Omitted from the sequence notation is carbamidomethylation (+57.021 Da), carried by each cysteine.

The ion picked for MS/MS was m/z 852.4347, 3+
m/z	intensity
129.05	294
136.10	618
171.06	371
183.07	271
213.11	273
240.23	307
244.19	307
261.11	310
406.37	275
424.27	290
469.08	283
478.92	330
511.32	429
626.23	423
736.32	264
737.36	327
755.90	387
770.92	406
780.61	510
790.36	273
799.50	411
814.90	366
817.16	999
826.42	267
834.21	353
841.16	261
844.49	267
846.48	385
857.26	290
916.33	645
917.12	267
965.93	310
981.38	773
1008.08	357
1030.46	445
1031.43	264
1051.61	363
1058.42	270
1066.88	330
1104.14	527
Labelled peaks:
y3 +GGK	261.11
y4 +Y	424.27
y4^2	213.11
y5 +S	511.32
y6 +D	626.23
y15^2	817.16
y17^2 +AQ	916.33
y18^2 +E	981.38
y19^2 +V	1030.46
y20^2 +F	1104.14
b17^2	965.93
b19^2 +DS	1066.88
y1-18	129.05
y7-18 or y20^3	736.32
prec-18^3	846.48
immonium Y	136.10
Putative peptide: QGYFVEAQPK[+14.0157]IVLGQEQDSYGGK
Est. probability: 30%
Observed mass: 2554.282 Da

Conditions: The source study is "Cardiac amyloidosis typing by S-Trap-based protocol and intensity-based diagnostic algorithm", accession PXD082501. The origin of the sample is Homo sapiens. Sample details: material: endomyocardial biopsy, amyloid-rich microdissected area; clinical group: cardiac amyloidosis; extract: S-Trap tryptic digest. For digestion, trypsin was used. The instrument in this experiment was Orbitrap Fusion; ions were fragmented by HCD. Expect fragment mass errors of up to 0.5 m/z.